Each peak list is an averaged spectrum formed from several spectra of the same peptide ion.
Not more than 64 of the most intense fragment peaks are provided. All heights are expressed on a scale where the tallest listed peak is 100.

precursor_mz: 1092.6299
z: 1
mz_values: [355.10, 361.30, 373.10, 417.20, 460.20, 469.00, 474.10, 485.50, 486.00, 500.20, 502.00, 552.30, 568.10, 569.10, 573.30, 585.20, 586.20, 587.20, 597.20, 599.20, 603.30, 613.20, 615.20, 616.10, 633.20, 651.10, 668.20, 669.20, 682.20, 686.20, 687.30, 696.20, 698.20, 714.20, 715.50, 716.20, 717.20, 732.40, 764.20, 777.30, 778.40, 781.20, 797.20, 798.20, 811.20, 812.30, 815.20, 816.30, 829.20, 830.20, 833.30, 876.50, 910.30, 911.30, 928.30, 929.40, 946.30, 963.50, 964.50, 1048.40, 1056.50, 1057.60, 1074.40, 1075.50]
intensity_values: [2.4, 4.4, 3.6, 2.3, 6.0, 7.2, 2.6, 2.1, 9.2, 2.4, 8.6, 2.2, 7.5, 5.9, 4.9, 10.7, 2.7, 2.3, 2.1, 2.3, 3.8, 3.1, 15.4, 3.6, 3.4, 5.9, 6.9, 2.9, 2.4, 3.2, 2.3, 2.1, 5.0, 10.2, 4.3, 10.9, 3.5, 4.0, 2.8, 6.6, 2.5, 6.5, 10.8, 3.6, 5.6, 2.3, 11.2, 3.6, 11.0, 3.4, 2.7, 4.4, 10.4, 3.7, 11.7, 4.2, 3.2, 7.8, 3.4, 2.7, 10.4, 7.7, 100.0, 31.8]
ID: ESVGFLVTIK
Estimated confidence: 0.99
PTMs: none | Molecular formula: C51H85N11O15 | Share of listed intensity explained: 37% | Protein match: Dihydrolipoyllysine-residue succinyltransferase component of 2-oxoglutarate dehydrogenase complex (sucB, P0AFG6) | Location: 383-392 | Protein's organism: Escherichia coli | Stretches of unproven order: E1-K10
Peak labels: 502.00 b5-H2O, 615.20 b6-H2O, 616.10 b6-H2O iso1, 714.20 b7-H2O, 815.20 b8-H2O, 816.30 b8-H2O iso1, 928.30 b9-H2O, 929.40 b9-H2O iso1, 1074.40 p-H2O

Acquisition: Sample organism: Escherichia coli. These are CID spectra. The fragment scans are low resolution (about ±0.5 m/z).